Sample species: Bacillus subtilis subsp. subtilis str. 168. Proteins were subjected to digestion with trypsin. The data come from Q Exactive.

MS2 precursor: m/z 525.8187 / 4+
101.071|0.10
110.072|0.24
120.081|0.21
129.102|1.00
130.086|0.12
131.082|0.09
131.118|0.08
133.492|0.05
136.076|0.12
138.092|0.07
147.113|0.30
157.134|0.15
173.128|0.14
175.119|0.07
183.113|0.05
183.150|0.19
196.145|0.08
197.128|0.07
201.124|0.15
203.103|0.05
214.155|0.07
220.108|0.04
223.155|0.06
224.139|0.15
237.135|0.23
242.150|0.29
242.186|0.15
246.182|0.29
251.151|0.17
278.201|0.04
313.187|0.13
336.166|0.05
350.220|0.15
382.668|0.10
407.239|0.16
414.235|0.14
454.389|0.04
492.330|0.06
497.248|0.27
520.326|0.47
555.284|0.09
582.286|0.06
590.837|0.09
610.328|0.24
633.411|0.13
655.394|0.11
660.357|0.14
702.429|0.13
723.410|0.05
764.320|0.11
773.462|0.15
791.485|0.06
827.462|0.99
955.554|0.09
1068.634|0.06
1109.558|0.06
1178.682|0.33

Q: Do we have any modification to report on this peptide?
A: Modifications to report: none.

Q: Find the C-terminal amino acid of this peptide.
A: Lysine (K).

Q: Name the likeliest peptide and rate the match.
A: VHIGILSALQLKPGAQVEVK
Confidence: 99%
Other contenders: -

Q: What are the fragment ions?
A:
y1-H2O+	129.102
y8+	827.462
b5+	520.326
y11-H2O+	1178.682
y1+	147.113
y2+	246.182
internal LQ	242.150
Imm-H	110.072
b2+	237.135
internal HI	251.151
b4+	407.239
internal LK	242.186
b3+	350.220
b8-H2O+	773.462
internal LS	201.124
y8++	414.235
internal LS-CO	173.128
b7-H2O+	702.429
internal ALQ	313.187
b6+	633.411
y1-NH3+	130.086
y12++	655.394
Imm-Q	101.071
y9+	955.554
internal LQ-CO	214.155
internal PGAQVE	582.286
b8+	791.485
a5+	492.330
internal HI-CO	223.155
y10+	1068.634
internal LS-H2O	183.113

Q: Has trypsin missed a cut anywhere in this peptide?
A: None.

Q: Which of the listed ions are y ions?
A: y1, y2, y8, y9, y10 and y12.

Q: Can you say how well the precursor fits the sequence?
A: Calculation gives m/z 525.8189, hence an error of -0.5 ppm.

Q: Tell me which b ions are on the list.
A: b2, b3, b4, b5, b6 and b8.